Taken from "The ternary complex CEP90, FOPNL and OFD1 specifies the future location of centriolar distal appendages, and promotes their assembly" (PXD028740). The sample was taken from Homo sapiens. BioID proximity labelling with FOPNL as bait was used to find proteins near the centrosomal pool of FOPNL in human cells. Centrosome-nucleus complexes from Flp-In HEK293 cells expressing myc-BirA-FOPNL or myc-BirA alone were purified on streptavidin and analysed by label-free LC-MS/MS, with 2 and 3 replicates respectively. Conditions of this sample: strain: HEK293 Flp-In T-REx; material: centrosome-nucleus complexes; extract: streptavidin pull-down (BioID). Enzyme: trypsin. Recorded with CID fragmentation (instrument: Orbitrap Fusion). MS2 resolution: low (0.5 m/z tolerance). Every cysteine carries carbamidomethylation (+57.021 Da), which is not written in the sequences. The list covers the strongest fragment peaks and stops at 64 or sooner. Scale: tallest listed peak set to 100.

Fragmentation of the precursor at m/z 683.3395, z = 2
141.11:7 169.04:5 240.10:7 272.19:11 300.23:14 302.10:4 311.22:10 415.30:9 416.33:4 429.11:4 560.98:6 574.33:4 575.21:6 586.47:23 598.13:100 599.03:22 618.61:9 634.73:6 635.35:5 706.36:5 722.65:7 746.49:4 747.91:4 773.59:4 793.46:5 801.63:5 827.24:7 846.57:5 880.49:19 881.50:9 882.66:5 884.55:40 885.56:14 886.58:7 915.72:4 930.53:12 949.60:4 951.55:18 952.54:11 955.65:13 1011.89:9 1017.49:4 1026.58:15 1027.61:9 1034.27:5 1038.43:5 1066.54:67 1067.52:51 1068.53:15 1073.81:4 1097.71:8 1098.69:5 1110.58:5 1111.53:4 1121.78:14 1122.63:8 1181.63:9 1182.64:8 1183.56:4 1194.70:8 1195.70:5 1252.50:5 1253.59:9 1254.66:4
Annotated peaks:
mz,ion
706.36,y6+
793.46,y7+ +S
880.49,y8+ +S
951.55,y9+ +A
1066.54,y10+ +D
1252.50,y11+ +W
300.23,b2+ +IW
415.30,b3+ +D
272.19,a2+
881.50,y8+ isotope
952.54,y9+ isotope
1067.52,y10+ isotope
Candidates, best first: {"IWDASSMTLVDK": "99%"}
Precursor mass error: -0.1 ppm
Share of listed intensity explained: 30%
Cleavages seen: 6 of 11
From protein: Protein NEDD1 (NEDD1, Q8NHV4)
Residues whose order the peaks leave open: M7-K12